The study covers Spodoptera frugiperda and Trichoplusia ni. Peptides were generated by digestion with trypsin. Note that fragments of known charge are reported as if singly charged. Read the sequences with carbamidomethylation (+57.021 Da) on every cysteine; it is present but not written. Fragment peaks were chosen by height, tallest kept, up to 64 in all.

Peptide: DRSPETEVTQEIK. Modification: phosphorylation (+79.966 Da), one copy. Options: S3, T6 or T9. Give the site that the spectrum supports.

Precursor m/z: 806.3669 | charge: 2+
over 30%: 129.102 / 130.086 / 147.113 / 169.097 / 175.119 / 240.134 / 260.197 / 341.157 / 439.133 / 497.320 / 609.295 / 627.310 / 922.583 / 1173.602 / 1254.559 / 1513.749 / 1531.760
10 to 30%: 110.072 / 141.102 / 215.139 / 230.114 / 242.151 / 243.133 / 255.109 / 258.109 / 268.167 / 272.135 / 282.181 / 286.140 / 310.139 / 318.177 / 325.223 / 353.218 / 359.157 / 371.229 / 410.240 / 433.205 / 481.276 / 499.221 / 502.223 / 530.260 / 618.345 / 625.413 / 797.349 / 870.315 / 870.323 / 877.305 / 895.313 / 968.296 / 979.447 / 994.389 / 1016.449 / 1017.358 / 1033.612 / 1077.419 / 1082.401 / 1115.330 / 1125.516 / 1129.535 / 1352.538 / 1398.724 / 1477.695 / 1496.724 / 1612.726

The modification sits at S3, so the peptide is DRS(+79.97)PETEVTQEIK. Modification at S3 explains b3+ at 439.133 and y10+ at 1173.602; modification at T6 does not. S3 fits b3+ at 439.133, b8+ at 994.389 and y10+ at 1173.602; the alternative, T9, fails to.

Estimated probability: 0.99
Matched peaks:
129.102 y1-H2O+
130.086 y1-NH3+
147.113 y1+
255.109 b2-NH3+
260.197 y2+
272.135 b2+
341.157 b3-H3PO4+
359.157 internal TQE
371.229 y3-H2O+
439.133 b3+
530.260 y9-NH3++
618.345 y5+
877.305 b7-H2O+
895.313 b7+
994.389 b8+
1077.419 b9-H2O+
1125.516 b10-H3PO4+
1173.602 y10+
1254.559 b11-H3PO4+
1352.538 b11+
1398.724 y12-H3PO4+